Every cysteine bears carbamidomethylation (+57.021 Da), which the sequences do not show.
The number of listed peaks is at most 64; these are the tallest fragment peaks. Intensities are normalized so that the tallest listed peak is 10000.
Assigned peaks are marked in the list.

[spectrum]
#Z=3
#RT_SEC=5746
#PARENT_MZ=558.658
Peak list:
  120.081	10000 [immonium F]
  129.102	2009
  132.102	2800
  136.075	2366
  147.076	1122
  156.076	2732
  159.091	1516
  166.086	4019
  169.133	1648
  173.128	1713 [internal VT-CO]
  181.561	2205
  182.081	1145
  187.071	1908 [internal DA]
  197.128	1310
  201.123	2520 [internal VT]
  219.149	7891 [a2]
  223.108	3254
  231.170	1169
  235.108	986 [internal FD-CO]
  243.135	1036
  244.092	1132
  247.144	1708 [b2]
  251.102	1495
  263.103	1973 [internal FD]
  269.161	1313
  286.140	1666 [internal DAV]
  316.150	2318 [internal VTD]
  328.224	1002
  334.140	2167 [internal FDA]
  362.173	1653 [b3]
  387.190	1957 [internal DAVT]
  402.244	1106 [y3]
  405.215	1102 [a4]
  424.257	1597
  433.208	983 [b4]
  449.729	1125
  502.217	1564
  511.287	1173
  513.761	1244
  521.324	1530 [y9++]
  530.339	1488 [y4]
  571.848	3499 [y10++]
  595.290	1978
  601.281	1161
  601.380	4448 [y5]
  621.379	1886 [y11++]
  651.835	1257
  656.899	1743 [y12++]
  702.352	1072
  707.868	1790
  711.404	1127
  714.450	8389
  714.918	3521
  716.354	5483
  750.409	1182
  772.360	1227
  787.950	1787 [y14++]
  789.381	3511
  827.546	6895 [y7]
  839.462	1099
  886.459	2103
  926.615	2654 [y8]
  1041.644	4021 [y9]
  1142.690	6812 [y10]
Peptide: VFDAVTDVIIAKNLR, probability 99%
PTMs: none
Calculated monoisotopic mass: 1672.9512 Da
Share of listed intensity explained: 51%
Backbone bonds with an ion: 11 of 14
Protein match: Isoform Alpha-2 of Guanine nucleotide-binding protein G(o) subunit alpha (GNAO1, P09471-2)
Protein positions: 335-349
Taxon: Homo sapiens
Neutral mass: 1672.952 Da
Specificity: one end was not made by the enzyme
Residues the ladder does not order: N13-R15

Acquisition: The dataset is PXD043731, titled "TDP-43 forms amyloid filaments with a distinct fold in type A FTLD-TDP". Species: Homo sapiens. The study determines cryo-EM structures of assembled TDP-43 filaments from prefrontal cortex of individuals with type A FTLD-TDP. Mass spectrometry of the sarkosyl-insoluble, pronase-treated filament fraction was used to identify post-translational modifications of assembled TDP-43. The two runs are STAGE-tip fractions of chymotryptic digests; there is no control group. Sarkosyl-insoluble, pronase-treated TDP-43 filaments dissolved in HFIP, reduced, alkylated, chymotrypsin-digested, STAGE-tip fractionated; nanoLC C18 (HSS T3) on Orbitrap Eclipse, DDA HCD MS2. The digestion used chymotrypsin. Acquisition details: instrument Orbitrap Eclipse, fragmentation HCD.